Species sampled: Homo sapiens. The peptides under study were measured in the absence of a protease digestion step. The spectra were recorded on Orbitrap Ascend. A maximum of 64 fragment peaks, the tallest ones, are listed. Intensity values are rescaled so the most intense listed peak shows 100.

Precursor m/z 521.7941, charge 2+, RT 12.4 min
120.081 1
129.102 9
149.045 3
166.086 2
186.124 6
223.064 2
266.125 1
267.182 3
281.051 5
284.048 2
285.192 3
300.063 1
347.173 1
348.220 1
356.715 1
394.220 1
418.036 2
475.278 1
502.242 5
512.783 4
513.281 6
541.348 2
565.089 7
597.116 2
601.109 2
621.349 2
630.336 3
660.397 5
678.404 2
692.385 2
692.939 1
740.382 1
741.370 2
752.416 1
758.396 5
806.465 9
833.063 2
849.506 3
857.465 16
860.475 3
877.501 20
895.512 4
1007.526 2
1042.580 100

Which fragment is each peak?
120.081 is immonium F | 166.086 is y1 | 186.124 is b2 | 267.182 is b3-18 | 285.192 is b3 | 347.173 is y3-18 | 394.220 is int. QKH | 502.242 is y4 | 513.281 is prec-17^2 | 541.348 is b5 | 630.336 is y5 | 660.397 is b6-18 | 678.404 is b6 | 741.370 is y6-17 | 758.396 is y6 | 806.465 is b7 | 849.506 is a8 | 857.465 is y7 | 860.475 is b8-17 | 877.501 is b8 | 1042.580 is prec

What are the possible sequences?
GKVQKHQAF
Confidence: 99%

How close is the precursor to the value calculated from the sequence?
Theory gives m/z 521.7933; the error is then +1.6 ppm.

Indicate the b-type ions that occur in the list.
b2, b3, b5, b6, b7 and b8.

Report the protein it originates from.
Spectrin alpha chain, non-erythrocytic 1 (SPTAN1, Q13813), residues 609 to 617.

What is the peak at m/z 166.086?
Assignment for m/z 166.086: y1, i.e. the last residue (F), charge 1+.